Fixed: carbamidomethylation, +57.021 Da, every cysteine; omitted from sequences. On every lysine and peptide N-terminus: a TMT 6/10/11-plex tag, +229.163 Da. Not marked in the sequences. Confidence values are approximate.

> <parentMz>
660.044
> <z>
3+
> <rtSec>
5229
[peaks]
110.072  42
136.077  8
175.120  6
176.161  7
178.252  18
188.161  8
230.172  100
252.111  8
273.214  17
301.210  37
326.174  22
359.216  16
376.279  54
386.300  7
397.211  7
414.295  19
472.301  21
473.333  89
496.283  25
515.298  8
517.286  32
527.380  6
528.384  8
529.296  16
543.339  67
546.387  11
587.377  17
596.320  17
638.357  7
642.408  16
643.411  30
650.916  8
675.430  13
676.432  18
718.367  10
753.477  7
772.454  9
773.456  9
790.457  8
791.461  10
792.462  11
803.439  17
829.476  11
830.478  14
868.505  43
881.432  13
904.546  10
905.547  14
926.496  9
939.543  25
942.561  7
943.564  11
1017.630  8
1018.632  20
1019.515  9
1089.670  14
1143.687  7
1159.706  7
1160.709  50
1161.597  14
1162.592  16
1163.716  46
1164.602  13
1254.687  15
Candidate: ELAPLDAISDHNPK (0.99)
Modified residues: only the fixed ones | Calculated mass: 1977.0937 Da | Matched intensity: 43% | Bonds covered: 11 of 13 | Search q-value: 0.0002 | Precursor neutral mass: 1977.110 Da
Identified fragments:
tag ion: 230.172
y2: 473.333
b3: 543.339
y1: 376.279
b6: 868.505
imm(H): 110.072
b7: 939.543
internal PLD: 326.174
b2: 472.301
y3: 587.377
b1: 359.216
b10: 1254.687
y6: 926.496
internal APLD: 397.211
b5: 753.477

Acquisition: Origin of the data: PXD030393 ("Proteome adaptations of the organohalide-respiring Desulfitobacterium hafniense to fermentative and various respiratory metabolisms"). The sample derives from Desulfitobacterium hafniense DCB-2. Enzyme used for proteolysis: trypsin. The instrument in this experiment was Orbitrap Fusion Lumos; ions were fragmented by HCD.